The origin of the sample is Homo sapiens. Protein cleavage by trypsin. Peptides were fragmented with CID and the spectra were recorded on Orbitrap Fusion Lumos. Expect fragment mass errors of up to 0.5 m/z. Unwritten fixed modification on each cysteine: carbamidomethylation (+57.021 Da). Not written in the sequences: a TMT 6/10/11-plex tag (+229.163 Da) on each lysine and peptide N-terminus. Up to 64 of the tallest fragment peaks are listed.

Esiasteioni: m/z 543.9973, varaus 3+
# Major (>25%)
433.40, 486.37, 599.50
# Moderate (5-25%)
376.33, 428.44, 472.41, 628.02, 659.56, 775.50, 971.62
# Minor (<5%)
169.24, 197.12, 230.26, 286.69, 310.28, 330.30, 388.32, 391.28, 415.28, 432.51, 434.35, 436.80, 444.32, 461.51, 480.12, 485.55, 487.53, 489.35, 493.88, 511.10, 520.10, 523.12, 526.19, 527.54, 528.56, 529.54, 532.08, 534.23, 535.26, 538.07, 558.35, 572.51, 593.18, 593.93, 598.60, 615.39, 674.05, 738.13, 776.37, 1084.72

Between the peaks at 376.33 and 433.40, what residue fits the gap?
The difference is 57.07, which corresponds to glycine (G), residue mass 57.02.

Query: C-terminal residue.
K, that is, lysine.

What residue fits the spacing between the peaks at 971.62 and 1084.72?
Delta = 113.10; match: leucine or isoleucine (L/I) (residue mass 113.08).

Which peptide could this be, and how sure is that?
SVAAGCPVLLGK (confidence 0.99)

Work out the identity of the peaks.
376.33: y1, 433.40: y2, 659.56: y4, 572.51: y9++, 775.50: b6, 436.80: b7++, 971.62: b8, 486.37: b8++, 1084.72: b9, 599.50: b10++, 628.02: b11++, 434.35: y2 13C, 776.37: b6 13C

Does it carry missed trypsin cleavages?
Zero missed sites.

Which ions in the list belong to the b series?
b6, b7, b8, b9, b10 and b11.

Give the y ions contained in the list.
y1, y2, y4 and y9.